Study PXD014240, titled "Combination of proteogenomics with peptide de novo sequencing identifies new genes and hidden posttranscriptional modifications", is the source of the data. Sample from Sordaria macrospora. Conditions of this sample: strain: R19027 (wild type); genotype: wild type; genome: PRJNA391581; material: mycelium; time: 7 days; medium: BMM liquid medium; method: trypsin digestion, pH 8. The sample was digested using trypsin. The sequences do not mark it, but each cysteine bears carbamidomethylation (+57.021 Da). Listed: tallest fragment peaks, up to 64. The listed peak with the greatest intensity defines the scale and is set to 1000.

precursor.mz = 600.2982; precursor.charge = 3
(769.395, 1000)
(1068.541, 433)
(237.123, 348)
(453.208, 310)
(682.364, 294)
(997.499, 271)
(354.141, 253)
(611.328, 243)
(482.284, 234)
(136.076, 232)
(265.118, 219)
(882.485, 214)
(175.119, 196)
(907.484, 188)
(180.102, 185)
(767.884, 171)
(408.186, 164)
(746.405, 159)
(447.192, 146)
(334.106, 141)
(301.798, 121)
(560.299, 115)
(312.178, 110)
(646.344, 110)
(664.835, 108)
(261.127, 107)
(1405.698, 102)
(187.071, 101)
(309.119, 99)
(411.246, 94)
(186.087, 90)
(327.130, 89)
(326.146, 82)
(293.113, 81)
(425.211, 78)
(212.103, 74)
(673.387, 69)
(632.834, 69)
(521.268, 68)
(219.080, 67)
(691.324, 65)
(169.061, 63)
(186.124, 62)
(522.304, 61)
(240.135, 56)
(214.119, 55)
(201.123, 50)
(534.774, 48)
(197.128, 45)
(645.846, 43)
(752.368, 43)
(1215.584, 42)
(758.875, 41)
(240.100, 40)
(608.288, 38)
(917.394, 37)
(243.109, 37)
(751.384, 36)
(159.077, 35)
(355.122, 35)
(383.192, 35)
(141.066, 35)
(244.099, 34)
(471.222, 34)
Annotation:
ion	m/z
y1 +R	175.119
y2 +H	312.178
y3 +V	411.246
y4 +A	482.284
y5 +E	611.328
y6 +A	682.364
y7 +S	769.395
y8 +I	882.485
y9 +D	997.499
y10 +A	1068.541
y10++	534.774
y11 +M[Oxidation]	1215.584
y11++	608.288
y12++ +L	664.835
b2 +EG	187.071
b5 +ANV	471.222
b9	917.394
y7-H2O	751.384
y7-NH3	752.368
y12-CH4SO++	632.834
b2-H2O	169.061
b3-H2O	240.100
b4-H2O	354.141
b4-NH3	355.122
b5-H2O	453.208
a2	159.077
internal AN	186.087
internal NV-CO	186.124
internal IS	201.123
internal NV	214.119
internal M[Oxidation]A	219.080
internal GAN	243.109
internal LM[Oxidation]	261.127
internal M[Oxidation]AD	334.106
internal LM[Oxidation]AD	447.192
Plausible peptides:
* EGANVLM[Oxidation]ADISAEAVHR 0.99
PTMs: oxidation on M7
Theoretical neutral mass: 1797.8679 Da
Error: +2.7 ppm
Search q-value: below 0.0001
Protein match: Uncharacterized protein (SMACR_05988, A0A8S8ZXA1)
Protein's organism: Sordaria macrospora
Order not shown by the fragments: E1-G2, A3-V5